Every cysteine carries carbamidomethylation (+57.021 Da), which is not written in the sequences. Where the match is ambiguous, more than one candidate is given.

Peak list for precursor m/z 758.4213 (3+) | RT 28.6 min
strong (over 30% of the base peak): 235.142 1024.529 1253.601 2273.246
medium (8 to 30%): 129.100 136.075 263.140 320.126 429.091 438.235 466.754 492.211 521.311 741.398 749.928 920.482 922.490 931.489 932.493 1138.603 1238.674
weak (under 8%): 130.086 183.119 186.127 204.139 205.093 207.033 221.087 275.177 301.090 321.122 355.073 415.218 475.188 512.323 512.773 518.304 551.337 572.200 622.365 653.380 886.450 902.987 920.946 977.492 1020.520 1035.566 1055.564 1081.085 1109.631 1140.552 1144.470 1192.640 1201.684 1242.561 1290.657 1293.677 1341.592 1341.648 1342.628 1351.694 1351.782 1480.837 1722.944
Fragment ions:
438.235 → y4
622.365 → y6 +AI
922.490 → y9 +GDK
1035.566 → y10 +L
518.304 → y10++
1293.677 → y12 +EE
902.987 → y16++
1109.631 → b9
1238.674 → b10 +E
1351.782 → b11 +L
1722.944 → b15
130.086 → y1-NH3
1055.564 → b19-NH3++
2273.246 → prec
136.075 → imm Y
Top candidate: LNQILRIEEELGDKAIYAGK
Probability: 90%
Modifications: none; Molecular formula: C101H169N27O32; Precursor mass error: -0.3 ppm
Probably co-isolated: YVNDPWGYGIGFK, 2+, precursor 758.37. Ions: b2 263.140, b4 492.211, y5 521.311, y9 1024.529, y11 1253.601

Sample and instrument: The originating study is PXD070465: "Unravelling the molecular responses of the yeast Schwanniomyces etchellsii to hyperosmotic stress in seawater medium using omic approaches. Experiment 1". Sample details: organism: Schwanniomyces etchellsii; strain: CECT 11406; material: yeast cells. The digest was prepared with trypsin. The mass spectrometer used for acquisition was TripleTOF 6600+.